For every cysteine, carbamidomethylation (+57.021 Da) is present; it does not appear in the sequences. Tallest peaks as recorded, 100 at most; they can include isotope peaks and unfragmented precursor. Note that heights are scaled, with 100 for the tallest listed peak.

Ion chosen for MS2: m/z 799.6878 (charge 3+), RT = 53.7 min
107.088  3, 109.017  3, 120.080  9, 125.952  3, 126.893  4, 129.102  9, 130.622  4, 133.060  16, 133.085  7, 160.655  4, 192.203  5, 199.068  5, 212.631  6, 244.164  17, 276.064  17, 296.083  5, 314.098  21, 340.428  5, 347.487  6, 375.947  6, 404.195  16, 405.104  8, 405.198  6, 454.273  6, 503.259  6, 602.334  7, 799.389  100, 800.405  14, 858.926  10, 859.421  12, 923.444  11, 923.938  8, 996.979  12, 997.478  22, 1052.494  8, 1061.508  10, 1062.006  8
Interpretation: DCEFEGNLDTKDELEVVCPK
Confidence: very likely, 90%
Mods: only the fixed ones
Formula: C100H157N25O39S2
Precursor mass error: -4.0 ppm
Source protein: Hydrogenase maturation factor HypA (hypA, Q6M0H0)
Location: 80-99
Protein's organism: Methanococcus maripaludis
Neutral mass: 2396.042 Da
Residues whose order the peaks leave open: D1-C2, G6-E15, P19-K20
Ions assigned: y2 = 244.164, y3 = 404.195, y4 = 503.259, y5 = 602.334, y15++ = 858.926, y16++ = 923.444, y17++ = 996.979, y18++ = 1061.508, b2 = 276.064, b3 = 405.104, y1-H2O = 129.102, y18-H2O++ = 1052.494, imm(F) = 120.080, y3 isotope = 405.198, y15++ isotope = 859.421, y16++ isotope = 923.938, y17++ isotope = 997.478, y18++ isotope = 1062.006

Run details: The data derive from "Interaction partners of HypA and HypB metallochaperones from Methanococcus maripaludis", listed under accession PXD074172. Biological source: Methanococcus maripaludis. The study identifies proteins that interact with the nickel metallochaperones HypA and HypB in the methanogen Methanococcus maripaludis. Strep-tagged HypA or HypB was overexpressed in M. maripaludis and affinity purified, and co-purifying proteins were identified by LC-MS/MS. The digest was prepared with trypsin. Acquisition instrument: Orbitrap Fusion Lumos.